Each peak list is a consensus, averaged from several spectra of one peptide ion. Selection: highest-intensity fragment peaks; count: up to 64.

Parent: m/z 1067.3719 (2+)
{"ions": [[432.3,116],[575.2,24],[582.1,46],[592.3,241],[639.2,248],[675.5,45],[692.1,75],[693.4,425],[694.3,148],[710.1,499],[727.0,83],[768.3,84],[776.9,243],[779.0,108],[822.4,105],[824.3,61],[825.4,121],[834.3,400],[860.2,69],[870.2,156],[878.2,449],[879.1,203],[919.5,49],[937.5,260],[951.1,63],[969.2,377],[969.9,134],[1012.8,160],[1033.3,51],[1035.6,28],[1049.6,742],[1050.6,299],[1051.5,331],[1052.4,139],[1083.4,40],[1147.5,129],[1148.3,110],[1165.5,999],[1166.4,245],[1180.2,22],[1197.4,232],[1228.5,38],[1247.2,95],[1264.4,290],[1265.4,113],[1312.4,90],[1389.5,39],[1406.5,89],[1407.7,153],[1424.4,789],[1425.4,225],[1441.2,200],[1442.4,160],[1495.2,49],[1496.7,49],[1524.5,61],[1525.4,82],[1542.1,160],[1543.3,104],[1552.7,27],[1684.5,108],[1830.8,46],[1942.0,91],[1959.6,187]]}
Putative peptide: C(pyrocam)C(cam)YDGAC(cam)VNNDETC(cam)EQR
How sure: high, 99%
Lower-ranked matches: none found
Mods: cyclised carbamidomethylation on C1, carbamidomethylation on C2, carbamidomethylation on C7 and carbamidomethylation on C14; Monoisotopic mass: 2132.7292 Da; Matched intensity: 71%; Bond coverage: 14 of 16; Protein: Complement C5 (C5, P01031); Species: Homo sapiens
Labelled peaks: 432.3 y3 | 592.3 y4 | 693.4 y5 | 822.4 y6 | 937.5 y7 | 1051.5 y8 | 1165.5 y9 | 1264.4 y10 | 1424.4 y11 | 1552.7 y13 | 776.9 y13²⁺ | 834.3 y14²⁺ | 1830.8 y15 | 582.1 b4 | 639.2 b5 | 710.1 b6 | 870.2 b7 | 969.2 b8 | 1083.4 b9 | 1197.4 b10 | 1312.4 b11 | 1441.2 b12 | 1959.6 b16 | 575.2 y4-NH3 | 919.5 y7-H2O | 1033.3 y8-H2O | 1147.5 y9-H2O | 1406.5 y11-H2O | 825.4 y14-H2O²⁺ | 692.1 b6-H2O | 951.1 b8-H2O | 1180.2 b10-NH3 | 1524.5 b13-H2O | 1525.4 b13-NH3 | 1684.5 b14-H2O | 694.3 y5 isotope | 1052.4 y8 isotope | 1148.3 y9-H2O isotope | 1166.4 y9 isotope | 1265.4 y10 isotope | 1425.4 y11 isotope

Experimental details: The biological source of the sample is Homo sapiens. Tandem mass spectra were obtained by CID. Fragment m/z values are accurate only to about 0.5.